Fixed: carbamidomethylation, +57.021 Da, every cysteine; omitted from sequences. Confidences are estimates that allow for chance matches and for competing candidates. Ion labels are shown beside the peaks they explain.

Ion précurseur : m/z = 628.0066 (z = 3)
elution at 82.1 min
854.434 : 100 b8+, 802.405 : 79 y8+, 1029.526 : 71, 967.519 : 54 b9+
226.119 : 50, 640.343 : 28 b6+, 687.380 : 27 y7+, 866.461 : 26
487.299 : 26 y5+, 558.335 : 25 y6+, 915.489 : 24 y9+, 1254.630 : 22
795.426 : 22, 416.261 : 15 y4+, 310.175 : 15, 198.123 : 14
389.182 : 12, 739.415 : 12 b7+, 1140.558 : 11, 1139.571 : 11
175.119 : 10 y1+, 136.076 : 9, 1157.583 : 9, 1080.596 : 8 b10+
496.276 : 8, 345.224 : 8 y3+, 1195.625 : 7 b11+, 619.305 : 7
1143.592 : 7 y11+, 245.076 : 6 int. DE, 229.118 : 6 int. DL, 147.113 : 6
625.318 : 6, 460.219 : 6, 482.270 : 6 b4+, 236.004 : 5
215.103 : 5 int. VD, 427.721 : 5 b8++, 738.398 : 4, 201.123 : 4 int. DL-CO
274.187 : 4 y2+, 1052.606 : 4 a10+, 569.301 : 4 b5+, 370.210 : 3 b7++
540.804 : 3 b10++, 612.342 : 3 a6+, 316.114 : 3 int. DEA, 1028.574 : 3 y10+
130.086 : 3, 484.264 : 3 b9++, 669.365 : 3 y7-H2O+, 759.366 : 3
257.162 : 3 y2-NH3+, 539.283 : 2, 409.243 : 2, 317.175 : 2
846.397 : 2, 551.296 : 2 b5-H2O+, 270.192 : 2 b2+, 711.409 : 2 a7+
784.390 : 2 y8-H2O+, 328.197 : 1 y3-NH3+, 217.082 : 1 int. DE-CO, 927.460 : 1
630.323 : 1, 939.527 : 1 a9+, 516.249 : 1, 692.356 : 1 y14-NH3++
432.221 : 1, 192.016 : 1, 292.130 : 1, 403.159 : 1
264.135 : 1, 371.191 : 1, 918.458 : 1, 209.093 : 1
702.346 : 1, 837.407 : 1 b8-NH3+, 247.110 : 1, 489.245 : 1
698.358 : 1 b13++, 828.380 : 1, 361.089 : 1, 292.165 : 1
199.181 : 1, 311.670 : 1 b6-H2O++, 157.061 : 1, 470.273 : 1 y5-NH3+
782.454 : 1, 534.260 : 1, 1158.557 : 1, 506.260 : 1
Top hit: RLPDSAVDLIDEAAAAVR
Chance of being right: 99%
Mods: none
Monoisotopic mass: 1880.9956 Da
Precursor error: +1.3 ppm
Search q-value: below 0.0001
Protein's organism: Sordaria macrospora

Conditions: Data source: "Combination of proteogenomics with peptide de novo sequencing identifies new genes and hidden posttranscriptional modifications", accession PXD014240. Sample origin: Sordaria macrospora. Sample details: strain: R19027 (wild type); genotype: wild type; genome: PRJNA391581; material: mycelium; time: 7 days; medium: BMM liquid medium; method: trypsin digestion, pH 8. Protease for the digest: trypsin.